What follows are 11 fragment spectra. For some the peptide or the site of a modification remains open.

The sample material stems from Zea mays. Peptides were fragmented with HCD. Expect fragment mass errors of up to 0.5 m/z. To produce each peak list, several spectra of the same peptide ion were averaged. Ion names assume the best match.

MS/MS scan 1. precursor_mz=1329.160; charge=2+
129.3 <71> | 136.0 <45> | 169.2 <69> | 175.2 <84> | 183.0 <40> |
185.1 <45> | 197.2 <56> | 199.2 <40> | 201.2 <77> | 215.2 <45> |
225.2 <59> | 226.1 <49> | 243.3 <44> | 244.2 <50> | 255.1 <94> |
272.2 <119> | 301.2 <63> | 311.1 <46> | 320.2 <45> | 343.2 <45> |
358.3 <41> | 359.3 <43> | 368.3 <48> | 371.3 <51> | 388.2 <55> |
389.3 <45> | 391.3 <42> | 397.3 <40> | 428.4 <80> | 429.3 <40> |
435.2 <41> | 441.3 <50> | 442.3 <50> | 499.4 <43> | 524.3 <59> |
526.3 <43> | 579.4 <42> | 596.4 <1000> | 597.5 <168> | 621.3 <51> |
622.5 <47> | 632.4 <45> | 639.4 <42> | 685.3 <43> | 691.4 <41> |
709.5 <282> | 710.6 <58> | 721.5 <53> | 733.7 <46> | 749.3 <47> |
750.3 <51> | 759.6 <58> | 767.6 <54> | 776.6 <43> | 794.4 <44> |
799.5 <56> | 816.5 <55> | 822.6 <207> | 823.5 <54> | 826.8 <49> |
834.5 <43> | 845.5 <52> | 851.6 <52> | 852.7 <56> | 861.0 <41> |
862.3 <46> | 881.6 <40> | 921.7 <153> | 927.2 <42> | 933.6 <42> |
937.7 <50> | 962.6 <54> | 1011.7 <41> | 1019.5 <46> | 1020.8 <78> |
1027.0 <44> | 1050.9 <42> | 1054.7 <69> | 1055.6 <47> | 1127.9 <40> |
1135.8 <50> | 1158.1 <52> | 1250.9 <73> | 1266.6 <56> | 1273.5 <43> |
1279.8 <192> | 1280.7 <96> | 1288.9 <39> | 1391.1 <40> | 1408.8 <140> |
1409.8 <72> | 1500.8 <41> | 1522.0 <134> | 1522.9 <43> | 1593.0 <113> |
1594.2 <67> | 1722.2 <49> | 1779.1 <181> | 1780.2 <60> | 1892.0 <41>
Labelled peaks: 596.4 (y6), 709.5 (y7), 822.6 (y8), 1279.8 (y13), 1779.1 (y18), 597.5 (y6 M+1), 921.7 (y9), 1408.8 (y14), 1522.0 (y15), 272.2 (y2), 1593.0 (y16), 1280.7 (y13 M+1), 175.2 (y1), 428.4 (y4), 1020.8 (y10), 1409.8 (y14 M+1), 1594.2 (y16 M+1), 1780.2 (y18 M+1), 710.6 (y7 M+1), 823.5 (y8 M+1), 371.3 (y3), 1135.8 (y11), 749.3 (b7-NH3), 1522.9 (y15 M+1), 499.4 (y5), 579.4 (y6-NH3), 691.4 (y7-H2O)
Suggested sequence: GFMGDEQ(+0.98)LGEALEGSDVVIIPAGVPR
How sure: 0.99

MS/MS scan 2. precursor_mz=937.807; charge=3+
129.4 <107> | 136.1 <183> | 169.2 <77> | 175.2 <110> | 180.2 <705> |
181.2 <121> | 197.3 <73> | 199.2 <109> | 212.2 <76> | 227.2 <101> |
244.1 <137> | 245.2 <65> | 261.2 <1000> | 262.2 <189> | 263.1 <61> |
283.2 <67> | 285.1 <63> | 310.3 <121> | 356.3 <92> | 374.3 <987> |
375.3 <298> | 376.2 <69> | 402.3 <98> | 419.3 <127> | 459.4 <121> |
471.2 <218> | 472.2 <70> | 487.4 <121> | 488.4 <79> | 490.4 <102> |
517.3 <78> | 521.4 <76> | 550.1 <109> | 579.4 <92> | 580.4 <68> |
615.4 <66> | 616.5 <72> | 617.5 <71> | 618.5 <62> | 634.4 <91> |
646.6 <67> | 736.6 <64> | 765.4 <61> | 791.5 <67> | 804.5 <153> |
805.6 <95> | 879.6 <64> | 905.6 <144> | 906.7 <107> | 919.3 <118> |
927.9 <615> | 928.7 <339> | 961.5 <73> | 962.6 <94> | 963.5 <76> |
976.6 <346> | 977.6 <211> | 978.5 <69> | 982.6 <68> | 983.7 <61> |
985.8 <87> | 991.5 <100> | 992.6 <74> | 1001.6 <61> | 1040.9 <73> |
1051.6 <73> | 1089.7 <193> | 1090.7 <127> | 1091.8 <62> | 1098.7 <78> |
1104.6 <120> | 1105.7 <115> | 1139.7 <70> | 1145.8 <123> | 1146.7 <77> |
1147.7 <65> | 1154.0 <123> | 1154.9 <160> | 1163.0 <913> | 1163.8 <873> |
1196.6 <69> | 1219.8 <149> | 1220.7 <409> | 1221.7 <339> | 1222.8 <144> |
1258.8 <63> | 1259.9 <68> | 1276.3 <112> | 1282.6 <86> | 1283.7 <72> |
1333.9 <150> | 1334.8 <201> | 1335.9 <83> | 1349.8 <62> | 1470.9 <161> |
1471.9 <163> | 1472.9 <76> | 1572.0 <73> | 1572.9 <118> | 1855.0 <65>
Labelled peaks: 261.2 (b2), 374.3 (b3), 1163.0 (y22^2), 927.9 (y18^2), 1220.7 (y12), 976.6 (y10), 1221.7 (y12 M+1), 375.3 (b3 M+1), 977.6 (y10 M+1), 1089.7 (y11), 1471.9 (y14 M+1), 1470.9 (y14), 804.5 (y8), 1333.9 (y13), 1219.8 (y23^2), 905.6 (y9), 419.3 (y3), 1090.7 (y11 M+1), 459.4 (a4), 487.4 (b4), 1276.3 (y24^2), 175.2 (y1), 906.7 (y9 M+1), 490.4 (y4), 402.3 (y3-NH3), 805.6 (y8 M+1), 356.3 (b3-H2O), 985.8 (y19^2), 1572.0 (y15), 646.6 (y6), 1855.0 (y18), 879.6 (y17^2), 1349.8 (y25^2)
Suggested sequence: IM(+15.99)LLPEEDPN(+0.98)ATHIMIATGTGVAPFR
How sure: 0.99

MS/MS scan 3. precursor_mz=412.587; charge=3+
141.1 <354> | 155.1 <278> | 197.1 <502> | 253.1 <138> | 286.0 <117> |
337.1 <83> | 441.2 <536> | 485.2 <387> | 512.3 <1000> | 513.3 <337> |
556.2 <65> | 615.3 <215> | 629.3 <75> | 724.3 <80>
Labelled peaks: 512.3 (b6), 441.2 (b5), 485.2 (y5), 513.3 (b6 M+1), 253.1 (b3-H2O), 724.3 (y8)
Suggested sequence: KAAAVAAAPAAVPK
How sure: 0.60

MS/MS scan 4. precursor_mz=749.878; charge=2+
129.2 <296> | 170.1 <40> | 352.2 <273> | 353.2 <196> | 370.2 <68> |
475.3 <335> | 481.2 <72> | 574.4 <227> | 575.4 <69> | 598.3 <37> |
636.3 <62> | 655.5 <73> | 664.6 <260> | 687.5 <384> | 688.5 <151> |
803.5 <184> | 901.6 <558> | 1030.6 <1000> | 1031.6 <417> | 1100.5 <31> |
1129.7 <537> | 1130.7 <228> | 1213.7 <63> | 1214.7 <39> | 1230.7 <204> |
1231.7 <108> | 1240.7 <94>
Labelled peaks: 1030.6 (y10), 901.6 (y9), 1129.7 (y11), 1031.6 (y10 M+1), 687.5 (y7), 475.3 (y5), 352.2 (b4-H2O), 664.6 (y13^2), 1130.7 (y11 M+1), 574.4 (y6), 1230.7 (y12), 688.5 (y7 M+1), 1231.7 (y12 M+1), 655.5 (y13-H2O^2), 575.4 (y6 M+1), 370.2 (b4), 1213.7 (y12-NH3), 1214.7 (y12-NH3 M+1), 598.3 (b6)
Suggested sequence: GNPTVEVDLVAGDGR
How sure: 0.99

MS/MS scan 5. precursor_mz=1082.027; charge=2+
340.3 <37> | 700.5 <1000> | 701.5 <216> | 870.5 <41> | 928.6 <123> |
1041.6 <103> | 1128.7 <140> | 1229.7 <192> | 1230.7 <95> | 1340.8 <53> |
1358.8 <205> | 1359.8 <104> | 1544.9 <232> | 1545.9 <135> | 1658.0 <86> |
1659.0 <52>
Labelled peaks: 700.5 (y6), 1544.9 (y13), 701.5 (y6 M+1), 1358.8 (y12), 1229.7 (y11), 1128.7 (y10), 1545.9 (y13 M+1), 928.6 (y8), 1359.8 (y12 M+1), 1041.6 (y9), 1230.7 (y11 M+1), 1658.0 (y14), 1340.8 (y12-H2O), 1659.0 (y14 M+1)
Suggested sequence: GM(+15.99)IGMLWETSLLDPEEGIR
How sure: 0.55
Runners-up: GMIGM(+15.99)LWETSLLDPEEGIR (confidence 0.35)
Same sequence; the site is what is uncertain.

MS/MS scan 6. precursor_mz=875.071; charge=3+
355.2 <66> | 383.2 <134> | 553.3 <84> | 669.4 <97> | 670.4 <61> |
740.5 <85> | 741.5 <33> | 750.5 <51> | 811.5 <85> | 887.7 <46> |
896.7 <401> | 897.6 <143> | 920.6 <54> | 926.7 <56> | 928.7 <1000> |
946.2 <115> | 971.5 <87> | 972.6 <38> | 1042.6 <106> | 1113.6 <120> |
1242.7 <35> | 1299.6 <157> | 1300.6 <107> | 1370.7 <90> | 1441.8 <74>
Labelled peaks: 928.7 (y19^2), 1299.6 (y13), 1113.6 (y11), 1300.6 (y13 M+1), 1042.6 (y10), 669.4 (b7), 1370.7 (y14), 971.5 (y9), 740.5 (y7), 811.5 (y8), 553.3 (b6-NH3), 1441.8 (y15), 750.5 (b8-H2O), 972.6 (y9 M+1), 1242.7 (y12), 741.5 (y7 M+1)
Suggested sequence: GDNPDAVVPGLM(+15.99)AAGEAAC(+57.02)ASVHGANR
How sure: 0.90

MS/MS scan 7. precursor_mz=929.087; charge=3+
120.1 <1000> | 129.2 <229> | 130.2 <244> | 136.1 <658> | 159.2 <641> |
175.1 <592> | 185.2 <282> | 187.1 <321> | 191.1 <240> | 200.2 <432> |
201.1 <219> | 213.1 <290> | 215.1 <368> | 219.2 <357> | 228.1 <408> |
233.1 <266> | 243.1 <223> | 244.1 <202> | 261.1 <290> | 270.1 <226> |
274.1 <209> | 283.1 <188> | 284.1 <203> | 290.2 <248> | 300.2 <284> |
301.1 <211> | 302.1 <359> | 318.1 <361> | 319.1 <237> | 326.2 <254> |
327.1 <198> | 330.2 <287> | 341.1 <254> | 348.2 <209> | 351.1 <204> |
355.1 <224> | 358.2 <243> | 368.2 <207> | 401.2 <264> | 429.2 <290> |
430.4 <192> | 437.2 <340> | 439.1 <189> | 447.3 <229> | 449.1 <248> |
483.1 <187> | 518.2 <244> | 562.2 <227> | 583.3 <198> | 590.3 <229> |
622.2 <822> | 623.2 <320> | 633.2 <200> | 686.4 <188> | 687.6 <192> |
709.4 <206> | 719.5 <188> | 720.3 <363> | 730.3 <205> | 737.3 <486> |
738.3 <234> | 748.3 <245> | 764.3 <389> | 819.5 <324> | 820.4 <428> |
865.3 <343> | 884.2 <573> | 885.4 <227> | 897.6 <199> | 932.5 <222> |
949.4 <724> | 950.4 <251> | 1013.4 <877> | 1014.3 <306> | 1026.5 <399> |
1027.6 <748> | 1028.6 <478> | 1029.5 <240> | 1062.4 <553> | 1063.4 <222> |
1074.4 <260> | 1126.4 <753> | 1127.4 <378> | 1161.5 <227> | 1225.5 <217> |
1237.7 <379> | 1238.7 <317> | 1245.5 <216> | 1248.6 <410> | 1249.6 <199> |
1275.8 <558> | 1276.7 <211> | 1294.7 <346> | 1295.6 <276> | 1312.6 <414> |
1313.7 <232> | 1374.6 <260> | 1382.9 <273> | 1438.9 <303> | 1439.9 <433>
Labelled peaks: 120.1 (F immonium), 1013.4 (y8), 622.2 (y5), 1126.4 (y9), 136.1 (Y immonium), 175.1 (y1), 884.2 (y7), 737.3 (y6), 1312.6 (y11), 1248.6 (b22^2), 764.3 (b7), 1127.4 (y9 M+1), 219.2 (b2 or y3^2), 437.2 (y3), 623.2 (y5 M+1), 1014.3 (y8 M+1), 1374.6 (b12), 1074.4 (b9), 290.2 (y2), 518.2 (b5-H2O), 191.1 (a2), 738.3 (y6 M+1), 1313.7 (y11 M+1), 885.4 (y7 M+1), 1225.5 (y10), 1245.5 (b11), 633.2 (b6-H2O), 439.1 (b4), 283.1 (y4^2)
Suggested sequence: FAYGPDIYFGNEVSVLEM(+15.99)DGQFDR
How sure: 0.99

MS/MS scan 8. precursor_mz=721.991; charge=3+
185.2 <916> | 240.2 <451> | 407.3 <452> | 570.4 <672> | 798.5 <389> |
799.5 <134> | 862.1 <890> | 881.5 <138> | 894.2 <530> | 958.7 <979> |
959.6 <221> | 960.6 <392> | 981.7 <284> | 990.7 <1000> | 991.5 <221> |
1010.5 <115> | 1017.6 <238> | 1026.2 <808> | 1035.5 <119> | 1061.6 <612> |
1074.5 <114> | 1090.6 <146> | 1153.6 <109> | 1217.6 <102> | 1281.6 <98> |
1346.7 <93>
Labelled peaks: 990.7 (y15^2), 185.2 (b2), 862.1 (y13^2), 1026.2 (y16^2), 570.4 (y4), 407.3 (y3), 798.5 (y6 or b7), 981.7 (y15-H2O^2), 1090.6 (b9), 1074.5 (y8)
Suggested sequence: LAEQAERYEEM(+15.99)VEYMEK
How sure: 0.90

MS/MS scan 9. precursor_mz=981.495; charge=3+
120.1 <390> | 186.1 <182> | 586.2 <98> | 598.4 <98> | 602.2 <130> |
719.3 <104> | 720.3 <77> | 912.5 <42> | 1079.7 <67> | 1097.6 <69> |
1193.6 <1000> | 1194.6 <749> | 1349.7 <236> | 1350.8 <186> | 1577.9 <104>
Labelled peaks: 1193.6 (y10), 1194.6 (y10 M+1), 120.1 (F immonium), 1349.7 (y12), 1350.8 (y12 M+1), 186.1 (b3), 602.2 (b7-H2O), 719.3 (b8), 1577.9 (y14), 1079.7 (y9-NH3)
Suggested sequence: GGAFTGEVSAEM(+15.99)LVN(+0.98)LGVPWVILGHSER
How sure: 0.60

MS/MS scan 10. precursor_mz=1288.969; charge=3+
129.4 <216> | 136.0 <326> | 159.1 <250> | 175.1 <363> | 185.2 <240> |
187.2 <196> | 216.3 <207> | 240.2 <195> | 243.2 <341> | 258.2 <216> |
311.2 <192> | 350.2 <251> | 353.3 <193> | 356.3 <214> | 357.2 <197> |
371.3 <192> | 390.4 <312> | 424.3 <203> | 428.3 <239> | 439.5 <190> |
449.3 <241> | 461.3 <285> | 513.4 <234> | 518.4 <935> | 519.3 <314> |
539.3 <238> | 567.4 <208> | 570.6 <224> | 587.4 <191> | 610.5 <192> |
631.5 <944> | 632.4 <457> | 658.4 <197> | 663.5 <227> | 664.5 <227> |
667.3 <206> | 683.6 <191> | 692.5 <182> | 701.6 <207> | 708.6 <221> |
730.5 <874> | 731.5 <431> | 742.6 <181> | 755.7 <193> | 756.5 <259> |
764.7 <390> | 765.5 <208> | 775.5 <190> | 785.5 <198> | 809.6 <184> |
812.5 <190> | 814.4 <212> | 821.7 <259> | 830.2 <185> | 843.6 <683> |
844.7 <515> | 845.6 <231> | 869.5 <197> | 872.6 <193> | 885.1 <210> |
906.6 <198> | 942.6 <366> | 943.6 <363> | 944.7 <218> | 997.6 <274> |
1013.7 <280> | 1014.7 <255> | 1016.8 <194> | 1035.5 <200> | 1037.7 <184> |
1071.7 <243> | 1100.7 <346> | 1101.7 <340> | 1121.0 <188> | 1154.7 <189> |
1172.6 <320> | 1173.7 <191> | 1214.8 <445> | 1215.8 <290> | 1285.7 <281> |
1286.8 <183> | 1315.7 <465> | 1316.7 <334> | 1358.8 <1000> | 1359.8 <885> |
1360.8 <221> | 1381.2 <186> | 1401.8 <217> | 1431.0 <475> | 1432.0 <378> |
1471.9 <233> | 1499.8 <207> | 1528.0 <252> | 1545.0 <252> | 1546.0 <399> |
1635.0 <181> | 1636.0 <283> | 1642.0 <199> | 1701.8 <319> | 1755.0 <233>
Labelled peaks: 631.5 (y6), 518.4 (y5), 730.5 (y7), 843.6 (y8), 1431.0 (y14), 1315.7 (y13), 632.4 (y6 M+1), 1214.8 (y12), 731.5 (y7 M+1), 1432.0 (y14 M+1), 942.6 (y9), 175.1 (y1), 1100.7 (y11), 1316.7 (y13 M+1), 1172.6 (b10), 519.3 (y5 M+1), 390.4 (y3), 1215.8 (y12 M+1), 461.3 (y4), 1285.7 (b11), 1013.7 (y10), 821.7 (b14^2), 1071.7 (b9), 185.2 (a2), 1755.0 (b15), 814.4 (b7), 1642.0 (b14), 658.4 (b6), 1173.7 (b10 M+1), 1286.8 (b11 M+1), 1635.0 (y16)
Suggested sequence: IVSNDEREQTLNQ(+0.98)LLTEMDGFDTNSAVIVLGATNR
How sure: 0.40
Runners-up: IVSNDEREQTLN(+0.98)QLLTEMDGFDTNSAVIVLGATNR (confidence 0.35); IVSNDEREQ(+0.98)TLNQLLTEMDGFDTNSAVIVLGATNR (confidence 0.15); IVSN(+0.98)DEREQTLNQLLTEMDGFDTNSAVIVLGATNR (confidence 0.05)
Same sequence; the site is what is uncertain.

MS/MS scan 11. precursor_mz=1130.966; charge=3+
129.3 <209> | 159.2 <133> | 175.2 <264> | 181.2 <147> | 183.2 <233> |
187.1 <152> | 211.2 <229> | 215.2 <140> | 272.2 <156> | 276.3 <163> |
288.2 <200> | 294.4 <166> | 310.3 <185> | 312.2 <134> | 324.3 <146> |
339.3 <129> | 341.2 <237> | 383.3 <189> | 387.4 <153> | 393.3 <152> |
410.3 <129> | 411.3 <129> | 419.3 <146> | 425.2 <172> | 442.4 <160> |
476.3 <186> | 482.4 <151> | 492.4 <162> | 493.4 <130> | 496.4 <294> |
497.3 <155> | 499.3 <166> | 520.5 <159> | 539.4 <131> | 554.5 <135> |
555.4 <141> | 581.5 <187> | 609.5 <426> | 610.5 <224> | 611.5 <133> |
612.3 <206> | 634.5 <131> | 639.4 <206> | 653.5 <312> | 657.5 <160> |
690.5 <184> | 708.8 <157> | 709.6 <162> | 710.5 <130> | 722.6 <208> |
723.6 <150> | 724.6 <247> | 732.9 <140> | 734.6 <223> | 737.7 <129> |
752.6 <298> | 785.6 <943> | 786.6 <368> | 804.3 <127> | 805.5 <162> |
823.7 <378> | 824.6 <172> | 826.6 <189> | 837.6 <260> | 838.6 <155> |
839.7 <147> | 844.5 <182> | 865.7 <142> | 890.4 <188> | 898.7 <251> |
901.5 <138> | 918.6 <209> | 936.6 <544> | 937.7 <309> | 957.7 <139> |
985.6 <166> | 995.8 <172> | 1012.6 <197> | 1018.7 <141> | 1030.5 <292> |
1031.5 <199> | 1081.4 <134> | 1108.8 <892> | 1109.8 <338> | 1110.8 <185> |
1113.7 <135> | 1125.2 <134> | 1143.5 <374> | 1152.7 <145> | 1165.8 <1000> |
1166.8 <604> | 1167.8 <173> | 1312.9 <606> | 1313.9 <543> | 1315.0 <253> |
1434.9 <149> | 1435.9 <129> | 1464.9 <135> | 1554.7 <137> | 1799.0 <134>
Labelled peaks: 1165.8 (y11), 785.6 (y7), 1108.8 (y10), 1312.9 (y12), 1166.8 (y11 M+1), 936.6 (b9), 1313.9 (y12 M+1), 609.5 (b6), 786.6 (y7 M+1), 1109.8 (y10 M+1), 937.7 (b9 M+1), 496.4 (b5), 837.6 (b8), 898.7 (y8), 610.5 (b6 M+1), 722.6 (b7), 288.2 (y5^2), 383.3 (b4), 581.5 (a6 or b11^2), 476.3 (y4), 276.3 (y2), 838.6 (b8 M+1), 393.3 (y7^2), 1434.9 (b14), 1113.7 (b21^2), 1125.2 (precursor-H2O^3), 1435.9 (b14 M+1)
Suggested sequence: IAPTLLLDVPQDSAIMTGEIFGPLLPIVTVEK
How sure: 0.99